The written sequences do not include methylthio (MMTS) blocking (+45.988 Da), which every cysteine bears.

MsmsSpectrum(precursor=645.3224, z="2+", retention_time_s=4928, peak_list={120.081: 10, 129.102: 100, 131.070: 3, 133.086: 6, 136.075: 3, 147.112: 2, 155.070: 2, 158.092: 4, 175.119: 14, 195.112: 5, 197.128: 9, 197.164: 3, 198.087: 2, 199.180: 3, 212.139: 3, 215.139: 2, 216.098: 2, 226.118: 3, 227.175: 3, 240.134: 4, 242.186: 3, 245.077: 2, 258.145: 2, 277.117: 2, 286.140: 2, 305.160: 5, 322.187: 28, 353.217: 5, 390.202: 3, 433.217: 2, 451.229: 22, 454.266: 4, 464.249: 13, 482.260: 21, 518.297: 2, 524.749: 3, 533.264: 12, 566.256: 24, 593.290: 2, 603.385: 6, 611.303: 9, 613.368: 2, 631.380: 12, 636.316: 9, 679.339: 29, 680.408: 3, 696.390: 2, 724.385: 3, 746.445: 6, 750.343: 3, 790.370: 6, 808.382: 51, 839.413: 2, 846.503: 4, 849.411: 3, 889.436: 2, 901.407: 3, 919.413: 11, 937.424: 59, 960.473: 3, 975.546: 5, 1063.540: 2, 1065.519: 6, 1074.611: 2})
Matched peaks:
* 120.081 = F immonium
* 158.092 = y1-NH3
* 175.119 = y1
* 197.128 = a2
* 240.134 = internal-KE-H2O
* 242.186 = internal-LK
* 245.077 = internal-DE
* 258.145 = internal-KE
* 277.117 = internal-EF
* 305.160 = y2-NH3
* 322.187 = y2
* 353.217 = b3
* 433.217 = y3-H2O
* 451.229 = y3
* 454.266 = a4
* 464.249 = b4-H2O
* 482.260 = b4
* 524.749 = y8-NH3(2+)
* 533.264 = y8(2+)
* 566.256 = y4
* 593.290 = b5-H2O
* 611.303 = b5
* 636.316 = precursor-H2O(2+)
* 679.339 = y5
* 696.390 = a6
* 724.385 = b6
* 790.370 = y6-H2O
* 808.382 = y6
* 839.413 = b7
* 919.413 = y7-H2O
* 937.424 = y7
* 1065.519 = y8
ID: (pyro)-QLKEEIDEFR
Certainty: high, 99%
Calculated mass: 1288.6299 Da; Explained intensity: 65%; Protein match: Uncharacterized protein (AXG93_4751s1330, A0A176VHF4); Residues: 653-662

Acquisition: Sample origin: Marchantia polymorpha. Peptides were produced with trypsin as the protease. MS2 spectra: HCD, acquired on Orbitrap Exploris 480.